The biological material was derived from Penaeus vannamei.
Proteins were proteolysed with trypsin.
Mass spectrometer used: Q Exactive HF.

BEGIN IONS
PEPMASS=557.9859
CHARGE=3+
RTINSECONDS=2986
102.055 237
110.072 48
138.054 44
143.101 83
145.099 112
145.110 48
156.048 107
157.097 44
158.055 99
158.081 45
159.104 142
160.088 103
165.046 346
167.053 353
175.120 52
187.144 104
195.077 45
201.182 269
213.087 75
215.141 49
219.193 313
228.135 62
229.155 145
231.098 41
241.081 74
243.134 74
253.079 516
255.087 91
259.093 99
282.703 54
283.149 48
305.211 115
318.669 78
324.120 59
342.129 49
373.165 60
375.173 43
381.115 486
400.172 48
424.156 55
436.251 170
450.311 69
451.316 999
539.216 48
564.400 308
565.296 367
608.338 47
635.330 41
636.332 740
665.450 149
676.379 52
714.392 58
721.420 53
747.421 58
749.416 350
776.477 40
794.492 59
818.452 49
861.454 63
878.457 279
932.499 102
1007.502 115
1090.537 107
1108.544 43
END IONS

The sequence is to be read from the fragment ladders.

Precursor at m/z 557.9859 and 3+, hence neutral mass 1670.936 Da.

y-ion ladder, read starting at the C-terminus, from H2O plus a proton (19.018):
y1 451.316: +432.298 = K(+304.21)
y2 564.400: +113.084 = L/I
y3 665.450: +101.050 = T
y4 794.492: +129.042 = E
From the final y ion to the whole peptide (MH+): 877.45 = a gap, not read here

b ions, from the N-terminus, starting at a proton (1.007):
b1 436.251: +435.244 = M with the terminal +304.21
b2 565.296: +129.045 = E
b3 636.332: +71.036 = A
b4 749.416: +113.084 = L/I
b5 878.457: +129.041 = E
b6 1007.502: +129.045 = E
b7 1108.544: +101.042 = T
The gap from the last b ion to the whole peptide (MH+, less water) is 545.39, which corresponds to a gap that could be K(+304.21) + L/I

Calculated mass 1670.937 Da; matched peptide [+304.2054]-MEALEETLK[+304.2054]. These steps cannot tell L from I.

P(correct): 99%
Peaks accounted for:
102.055 → Imm-E
187.144 → internal-TL-CO
213.087 → internal-ET-H2O
215.141 → internal-TL
231.098 → internal-ET
241.081 → internal-EE-H2O
243.134 → internal-LE
259.093 → internal-EE
282.703 → y2²⁺
305.211 → cleaved tag
436.251 → b1
451.316 → y1
564.400 → y2
565.296 → b2
608.338 → a3
636.332 → b3
665.450 → y3
721.420 → a4
749.416 → b4
776.477 → y4-H2O
794.492 → y4
878.457 → b5
1007.502 → b6
1090.537 → b7-H2O
1108.544 → b7